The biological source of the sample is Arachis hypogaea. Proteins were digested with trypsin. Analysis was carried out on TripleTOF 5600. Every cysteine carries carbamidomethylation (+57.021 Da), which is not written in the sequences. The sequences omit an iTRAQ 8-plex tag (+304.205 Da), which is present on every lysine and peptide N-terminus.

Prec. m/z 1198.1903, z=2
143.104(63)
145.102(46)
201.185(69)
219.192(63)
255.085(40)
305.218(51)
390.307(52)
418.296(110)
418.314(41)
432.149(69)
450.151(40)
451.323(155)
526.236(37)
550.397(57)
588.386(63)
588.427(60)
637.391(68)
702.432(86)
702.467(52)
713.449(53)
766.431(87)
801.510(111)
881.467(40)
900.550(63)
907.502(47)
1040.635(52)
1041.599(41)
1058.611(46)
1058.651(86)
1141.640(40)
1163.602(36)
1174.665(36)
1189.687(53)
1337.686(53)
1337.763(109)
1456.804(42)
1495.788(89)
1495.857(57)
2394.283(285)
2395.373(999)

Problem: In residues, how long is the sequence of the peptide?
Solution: A total of 16 residues.

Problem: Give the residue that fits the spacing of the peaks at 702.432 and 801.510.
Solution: Peak-to-peak difference 99.078; matches valine (V), residue mass 99.068.

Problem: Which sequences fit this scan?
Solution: IVANVVGTPVLFDEWK (prob. 99%)

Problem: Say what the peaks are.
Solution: y1 at 451.323, y2 at 637.391, y3 at 766.431, y4 at 881.467, y6 at 1141.640, y8 at 1337.763, y10 at 1495.788, b1 at 418.296, b3 at 588.386, b4 at 702.432, b5 at 801.510, b6 at 900.550, b8 at 1058.651, b8-H2O at 1040.635, b8-NH3 at 1041.599, a1 at 390.307, p-NH3^2+ at 1189.687, p at 2395.373